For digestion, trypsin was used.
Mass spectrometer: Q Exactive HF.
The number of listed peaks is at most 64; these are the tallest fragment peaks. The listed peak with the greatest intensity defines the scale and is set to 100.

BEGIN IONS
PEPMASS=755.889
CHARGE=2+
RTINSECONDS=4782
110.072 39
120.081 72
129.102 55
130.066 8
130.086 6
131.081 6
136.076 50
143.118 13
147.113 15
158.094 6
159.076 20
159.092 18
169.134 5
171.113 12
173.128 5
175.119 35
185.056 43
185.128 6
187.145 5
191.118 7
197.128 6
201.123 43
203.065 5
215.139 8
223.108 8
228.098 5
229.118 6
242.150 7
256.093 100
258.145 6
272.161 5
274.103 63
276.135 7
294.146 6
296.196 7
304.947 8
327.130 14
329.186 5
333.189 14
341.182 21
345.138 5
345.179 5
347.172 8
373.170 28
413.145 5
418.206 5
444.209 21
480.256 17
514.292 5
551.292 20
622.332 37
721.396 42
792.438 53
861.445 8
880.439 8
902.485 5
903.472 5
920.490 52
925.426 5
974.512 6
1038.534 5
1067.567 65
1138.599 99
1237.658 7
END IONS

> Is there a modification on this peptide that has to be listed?
No modifications to list.

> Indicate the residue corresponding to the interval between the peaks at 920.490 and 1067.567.
The separation is 147.077, consistent with phenylalanine (F) at residue mass 147.068.

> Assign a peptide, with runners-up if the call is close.
DSAVAFQAVAAFSAR
Certainty: high

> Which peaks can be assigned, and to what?
b3-H2O 256.09
y11 1138.60
imm(F) 120.08
y10 1067.57
b3 274.10
y8 792.44
y9 920.49
b2-H2O 185.06
y7 721.40
y6 622.33
y1 175.12
b4 373.17
b5 444.21
y5 551.29
int(SA) 159.08
y4 480.26
y3 333.19
int(AV-CO) 143.12
int(AV) 171.11
int(AFQ) 347.17
y12 1237.66
int(AVA) 242.15
int(FQ) 276.14
int(SA-CO) 131.08
y1-NH3 158.09
int(SAV) 258.15
y9-NH3 903.47
int(AFQA) 418.21
b2 203.07
a4 345.18
y9-H2O 902.49

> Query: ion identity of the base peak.
At m/z 256.093 the ion is b3-H2O, which denotes the first 3 residues (DSA), charge 1+ after loss of water.